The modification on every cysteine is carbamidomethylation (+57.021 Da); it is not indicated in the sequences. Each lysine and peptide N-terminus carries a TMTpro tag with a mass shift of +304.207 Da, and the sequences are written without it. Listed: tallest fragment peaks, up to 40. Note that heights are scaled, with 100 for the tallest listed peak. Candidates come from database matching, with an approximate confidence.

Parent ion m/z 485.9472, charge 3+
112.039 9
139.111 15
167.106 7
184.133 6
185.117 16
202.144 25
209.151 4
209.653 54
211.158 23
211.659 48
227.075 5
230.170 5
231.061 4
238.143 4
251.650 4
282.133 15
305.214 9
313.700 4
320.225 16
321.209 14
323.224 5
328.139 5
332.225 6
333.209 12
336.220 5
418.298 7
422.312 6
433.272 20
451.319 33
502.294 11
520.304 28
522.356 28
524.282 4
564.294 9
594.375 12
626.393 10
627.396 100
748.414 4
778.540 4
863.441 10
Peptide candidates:
  QSLDDAAK (confidence 0.99)
Formula: C50[13C]14H108N12[15N]4O21
Calculated mass: 1454.8226 Da
Precursor mass error: -1.9 ppm
Explained intensity: 24%
Backbone bonds with an ion: 6 of 7
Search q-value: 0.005
Source protein: Desmoplakin (Dsp, F1LMV6)
Residues: 1474-1481
Stretches of unproven order: L3-D4
Fragment annotation:
  451.319 y1
  522.356 y2
  433.272 b1
  520.304 b2
  748.414 b4
  863.441 b5
  502.294 b2-H2O
  305.214 whole tag

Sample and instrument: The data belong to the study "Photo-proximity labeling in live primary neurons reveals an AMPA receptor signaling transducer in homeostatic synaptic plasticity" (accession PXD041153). Sample: Rattus norvegicus. Recorded for this sample: material: primary neurons. Digestion enzyme: trypsin. Acquired on Orbitrap Exploris 480. Where isotope peaks gave a fragment's charge, it was converted to its singly charged m/z.